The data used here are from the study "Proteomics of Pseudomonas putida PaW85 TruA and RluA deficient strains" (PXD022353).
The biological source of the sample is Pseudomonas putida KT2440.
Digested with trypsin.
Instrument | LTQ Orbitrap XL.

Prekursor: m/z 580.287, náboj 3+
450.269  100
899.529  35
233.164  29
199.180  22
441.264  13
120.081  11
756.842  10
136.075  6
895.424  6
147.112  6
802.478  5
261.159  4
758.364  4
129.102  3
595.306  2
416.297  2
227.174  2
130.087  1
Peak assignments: y1 +K = 147.112 | y5 = 595.306 | y6 +Y = 758.364 | y7 +H = 895.424 | y12^2+ = 756.842 | b2 +II = 227.174 | y1-H2O = 129.102 | y1-NH3 = 130.087 | a2 = 199.180 | imm(Y) = 136.075
Best candidate: IIC[Carbamidomethyl]TENIHYGEYVK (fairly high)
Elemental formula: C78H119N19O24S
Theoretical neutral mass: 1737.8396 Da
Matched intensity: 24%
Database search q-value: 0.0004
Source protein: Transcriptional regulator, TetR family (PP_3527, Q88H38)
Residues: 123-136
Taxon: Pseudomonas putida